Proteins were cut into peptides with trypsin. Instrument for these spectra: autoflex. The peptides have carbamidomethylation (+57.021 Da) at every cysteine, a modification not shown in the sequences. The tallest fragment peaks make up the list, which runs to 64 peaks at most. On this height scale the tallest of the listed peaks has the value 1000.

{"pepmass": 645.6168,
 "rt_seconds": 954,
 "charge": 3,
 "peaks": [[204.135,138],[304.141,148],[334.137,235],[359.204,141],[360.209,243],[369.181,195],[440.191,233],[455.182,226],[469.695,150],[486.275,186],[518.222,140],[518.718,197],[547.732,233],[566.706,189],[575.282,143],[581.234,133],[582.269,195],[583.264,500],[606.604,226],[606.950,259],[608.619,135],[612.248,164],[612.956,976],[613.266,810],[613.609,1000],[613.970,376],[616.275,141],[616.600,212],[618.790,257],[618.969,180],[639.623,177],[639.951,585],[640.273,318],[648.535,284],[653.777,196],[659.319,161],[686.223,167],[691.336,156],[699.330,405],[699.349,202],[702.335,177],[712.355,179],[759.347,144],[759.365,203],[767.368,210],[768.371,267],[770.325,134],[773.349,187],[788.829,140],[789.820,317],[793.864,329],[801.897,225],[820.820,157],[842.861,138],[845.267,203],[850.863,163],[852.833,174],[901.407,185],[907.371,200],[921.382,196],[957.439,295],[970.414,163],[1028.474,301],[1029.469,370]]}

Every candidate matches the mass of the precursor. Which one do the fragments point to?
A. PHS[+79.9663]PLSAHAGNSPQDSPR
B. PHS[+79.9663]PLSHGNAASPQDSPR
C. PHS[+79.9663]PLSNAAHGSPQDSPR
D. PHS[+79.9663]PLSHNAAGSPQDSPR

A, which is PHS[+79.9663]PLSAHAGNSPQDSPR.

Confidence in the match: almost certain
What each peak is: 359.204 is y3, 699.349 is y6, 957.439 is y9, 1028.474 is y10, 583.264 is y11 2+, 618.790 is y12 2+, 767.368 is y15 2+, 850.863 is y16 2+, 613.266 is y17 3+, 612.248 is b5, 770.325 is b7, 907.371 is b8, 518.222 is b10 2+, 788.829 is b15 2+, 768.371 is y7-H2O, 801.897 is y16-H3PO4 2+, 304.141 is b3-H3PO4, 612.956 is precursor-H3PO4 3+, 639.623 is precursor-H2O 3+, 639.951 is precursor-NH3 3+, 1029.469 is y10 M+1